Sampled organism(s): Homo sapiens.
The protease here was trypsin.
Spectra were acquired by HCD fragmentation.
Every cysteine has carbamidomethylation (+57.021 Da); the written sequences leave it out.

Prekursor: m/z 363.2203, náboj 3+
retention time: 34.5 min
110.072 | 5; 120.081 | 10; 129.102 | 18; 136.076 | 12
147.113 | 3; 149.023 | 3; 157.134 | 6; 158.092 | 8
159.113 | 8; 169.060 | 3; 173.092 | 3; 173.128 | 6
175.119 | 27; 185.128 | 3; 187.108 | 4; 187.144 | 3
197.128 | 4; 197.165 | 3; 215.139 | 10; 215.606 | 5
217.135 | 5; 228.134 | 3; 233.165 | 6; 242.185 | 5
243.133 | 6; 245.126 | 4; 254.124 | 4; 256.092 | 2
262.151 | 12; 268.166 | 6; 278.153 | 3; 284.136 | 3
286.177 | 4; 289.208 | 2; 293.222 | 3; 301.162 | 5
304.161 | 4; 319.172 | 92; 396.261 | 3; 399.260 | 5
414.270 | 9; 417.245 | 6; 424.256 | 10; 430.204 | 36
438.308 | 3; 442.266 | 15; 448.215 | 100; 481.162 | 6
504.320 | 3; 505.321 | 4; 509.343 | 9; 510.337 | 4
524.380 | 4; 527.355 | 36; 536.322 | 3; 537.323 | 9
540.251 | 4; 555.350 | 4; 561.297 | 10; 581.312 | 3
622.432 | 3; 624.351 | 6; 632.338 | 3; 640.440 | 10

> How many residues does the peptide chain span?
Its length is 10 residues.

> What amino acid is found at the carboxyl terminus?
Residue: arginine (R).

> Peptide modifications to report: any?
No.

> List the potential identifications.
LKLTALEGSR, very strong, 98%

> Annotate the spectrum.
y(1) 175.119 | y(2) 262.151 | y(3) 319.172 | y(4) 448.215 | y(5) 561.297 | y(6) 632.338 | b(2) 242.185 | b(5) 527.355 | b(6) 640.440 | y(1)-NH3 158.092 | y(2)-NH3 245.126 | y(3)-H2O 301.162 | y(4)-H2O 430.204 | y(4)-H2O(2+) 215.606 | b(4)-H2O 438.308 | b(5)-H2O 509.343 | b(6)-H2O 622.432 | int AL-CO 157.134 | int TA 173.092 | int AL 185.128 | int LT-CO 187.144 | int LT-H2O 197.128 | int LT 215.139 | int LE 243.133 | int LTA-H2O 268.166 | int LTA 286.177 | int LTAL 399.260 | int KLTA 414.270

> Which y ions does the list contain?
y1, y2, y3, y4, y5 and y6.

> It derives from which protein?
LLGL scribble cell polarity complex component 2 (LLGL2, Q6P1M3), residues 833 to 842.

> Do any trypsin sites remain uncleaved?
After K2; 1 in total.